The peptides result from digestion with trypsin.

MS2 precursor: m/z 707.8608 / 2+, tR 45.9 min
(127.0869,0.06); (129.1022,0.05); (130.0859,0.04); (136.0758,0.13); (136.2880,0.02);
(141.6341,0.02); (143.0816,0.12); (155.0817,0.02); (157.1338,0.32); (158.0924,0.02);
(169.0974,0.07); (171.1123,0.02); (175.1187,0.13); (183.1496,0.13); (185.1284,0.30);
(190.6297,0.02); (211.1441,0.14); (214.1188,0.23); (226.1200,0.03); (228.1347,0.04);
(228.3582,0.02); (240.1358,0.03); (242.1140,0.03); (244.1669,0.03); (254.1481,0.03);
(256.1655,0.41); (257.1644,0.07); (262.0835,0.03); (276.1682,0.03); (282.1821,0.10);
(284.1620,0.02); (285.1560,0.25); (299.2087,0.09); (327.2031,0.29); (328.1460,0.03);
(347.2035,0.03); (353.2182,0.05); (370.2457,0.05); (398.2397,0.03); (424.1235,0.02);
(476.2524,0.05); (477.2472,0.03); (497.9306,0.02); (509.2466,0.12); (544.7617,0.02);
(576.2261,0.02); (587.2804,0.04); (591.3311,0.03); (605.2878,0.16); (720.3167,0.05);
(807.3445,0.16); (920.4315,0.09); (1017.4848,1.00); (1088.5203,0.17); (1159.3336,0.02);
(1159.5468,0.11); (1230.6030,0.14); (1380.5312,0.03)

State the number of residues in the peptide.
It has 14 residues.

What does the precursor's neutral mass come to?
Take the m/z, subtract 1.00728, multiply what remains by 2, and you get 1413.707 Da.

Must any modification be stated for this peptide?
No modifications to list.

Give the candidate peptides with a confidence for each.
AIAAAPLSDEETAR
Posterior probability: 99%

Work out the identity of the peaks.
{"143.0816": "internal-AA", "157.1338": "a2", "158.0924": "y1-NH3", "169.0974": "internal-AP", "175.1187": "y1", "183.1496": "internal-PL-CO", "185.1284": "b2", "211.1441": "internal-PL", "214.1188": "internal-AAA", "240.1358": "internal-AAP", "256.1655": "b3", "282.1821": "internal-APL", "299.2087": "a4", "327.2031": "b4", "347.2035": "y3", "353.2182": "internal-AAPL", "370.2457": "a5", "398.2397": "b5", "509.2466": "y9(2+)", "544.7617": "y10(2+)", "587.2804": "y5-H2O", "605.2878": "y5", "720.3167": "y6", "807.3445": "y7", "920.4315": "y8", "1017.4848": "y9", "1088.5203": "y10", "1159.5468": "y11", "1230.6030": "y12"}

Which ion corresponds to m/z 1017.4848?
The ion at m/z 1017.4848 is y9, corresponding to the last 9 residues (PLSDEETAR), charge 1+.

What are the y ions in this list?
y1, y3, y5, y6, y7, y8, y9, y10, y11 and y12.